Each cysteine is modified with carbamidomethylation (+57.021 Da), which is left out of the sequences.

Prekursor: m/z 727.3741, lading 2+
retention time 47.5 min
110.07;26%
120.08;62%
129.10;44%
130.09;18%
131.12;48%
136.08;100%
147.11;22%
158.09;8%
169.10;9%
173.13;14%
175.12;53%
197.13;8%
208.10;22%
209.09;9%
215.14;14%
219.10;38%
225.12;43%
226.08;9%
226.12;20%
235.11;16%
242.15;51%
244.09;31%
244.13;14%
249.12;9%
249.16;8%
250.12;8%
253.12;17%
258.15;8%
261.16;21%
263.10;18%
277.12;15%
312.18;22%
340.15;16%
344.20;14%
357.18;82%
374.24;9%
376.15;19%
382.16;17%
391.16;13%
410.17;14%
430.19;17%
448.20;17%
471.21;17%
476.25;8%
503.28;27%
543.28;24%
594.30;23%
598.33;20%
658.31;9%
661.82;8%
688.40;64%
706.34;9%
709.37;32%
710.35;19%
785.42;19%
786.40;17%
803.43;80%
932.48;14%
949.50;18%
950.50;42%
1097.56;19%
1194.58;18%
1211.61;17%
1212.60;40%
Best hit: LQDFFN(deam)GKELNK, probability 99%
Modified residues: deamidation on N6 | Chemical formula: C66H100N16O21 | Matched intensity: 54% | Neutral mass: 1452.734 Da
Assigned peaks:
m/z 147.11: y1
m/z 261.16: y2
m/z 374.24: y3
m/z 503.28: y4
m/z 688.40: y6
m/z 803.43: y7
m/z 950.50: y8
m/z 1097.56: y9
m/z 1212.60: y10
m/z 242.15: b2
m/z 357.18: b3
m/z 129.10: y1-H2O
m/z 130.09: y1-NH3
m/z 244.13: y2-NH3
m/z 785.42: y7-H2O
m/z 786.40: y7-NH3
m/z 932.48: y8-H2O
m/z 1194.58: y10-H2O
m/z 661.82: y11-H2O 2+
m/z 225.12: b2-NH3
m/z 340.15: b3-NH3
m/z 235.11: int DF-CO
m/z 244.09: int QD
m/z 258.15: int KE
m/z 263.10: int DF
m/z 391.16: int QDF
m/z 410.17: int DFF
m/z 430.19: int N(deam)GKE
m/z 120.08: F immonium

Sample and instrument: This sample is of Homo sapiens origin. MS/MS fragmentation: HCD.